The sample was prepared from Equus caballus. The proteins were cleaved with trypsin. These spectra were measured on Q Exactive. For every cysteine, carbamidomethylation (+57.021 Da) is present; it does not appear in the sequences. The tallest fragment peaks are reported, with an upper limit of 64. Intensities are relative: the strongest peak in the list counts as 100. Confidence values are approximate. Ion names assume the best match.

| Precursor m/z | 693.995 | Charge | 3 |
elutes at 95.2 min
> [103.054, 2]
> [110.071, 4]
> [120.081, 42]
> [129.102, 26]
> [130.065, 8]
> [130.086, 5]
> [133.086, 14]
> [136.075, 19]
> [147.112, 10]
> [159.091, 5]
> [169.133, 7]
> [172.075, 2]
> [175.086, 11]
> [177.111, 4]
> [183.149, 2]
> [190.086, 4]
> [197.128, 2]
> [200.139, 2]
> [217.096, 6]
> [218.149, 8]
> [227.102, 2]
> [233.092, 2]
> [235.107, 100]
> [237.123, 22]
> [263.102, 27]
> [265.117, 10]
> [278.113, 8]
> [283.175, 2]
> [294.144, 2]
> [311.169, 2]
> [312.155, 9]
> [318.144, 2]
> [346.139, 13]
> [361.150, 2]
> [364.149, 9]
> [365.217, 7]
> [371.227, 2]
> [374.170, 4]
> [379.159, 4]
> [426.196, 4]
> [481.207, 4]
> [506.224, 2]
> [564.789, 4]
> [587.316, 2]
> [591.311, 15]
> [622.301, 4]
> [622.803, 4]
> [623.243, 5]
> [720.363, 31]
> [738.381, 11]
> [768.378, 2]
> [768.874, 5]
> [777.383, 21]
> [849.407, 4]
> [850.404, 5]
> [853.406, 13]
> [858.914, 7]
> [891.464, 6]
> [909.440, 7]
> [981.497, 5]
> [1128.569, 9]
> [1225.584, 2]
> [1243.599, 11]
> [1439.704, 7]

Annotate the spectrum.
y1 +K: 147.112
y2 +A: 218.149
y3 +F: 365.217
y5 +PE: 591.311
y6 +F: 738.381
y7 +D: 853.406
y8 +K: 981.497
y9 +F: 1128.569
y9++: 564.789
y10 +D: 1243.599
y10++: 622.301
y12 +PV: 1439.704
y12++: 720.363
y13++ +N: 777.383
y14++ +Y: 858.914
y15++ +T: 909.440
b2 +DF: 263.102
b3 +T: 364.149
y1-H2O: 129.102
y1-NH3: 130.086
y2-H2O: 200.139
y10-H2O: 1225.584
y13-H2O++: 768.378
y13-NH3++: 768.874
y14-NH3++: 850.404
b3-H2O: 346.139
b5-H2O: 623.243
a2: 235.107
int(PV-CO): 169.133
int(PV): 197.128
int(PE): 227.102
int(TY-CO): 237.123
int(TY): 265.117
int(YN): 278.113
int(NPV): 311.169
int(PVD): 312.155
int(TYN-H2O): 361.150
int(FPE): 374.170
int(TYN): 379.159
int(NPVD): 426.196
int(DFKD): 506.224
int(PVDFK): 587.316
Imm-F: 120.081
Imm-Y: 136.075
y10++ M+1: 622.803

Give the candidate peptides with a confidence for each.
DFTYNPVDFKDFPEFAK
Match confidence: 0.99

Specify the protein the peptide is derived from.
Maltase-glucoamylase (MGAM, A0A3Q2LDB5), residues 450 to 466.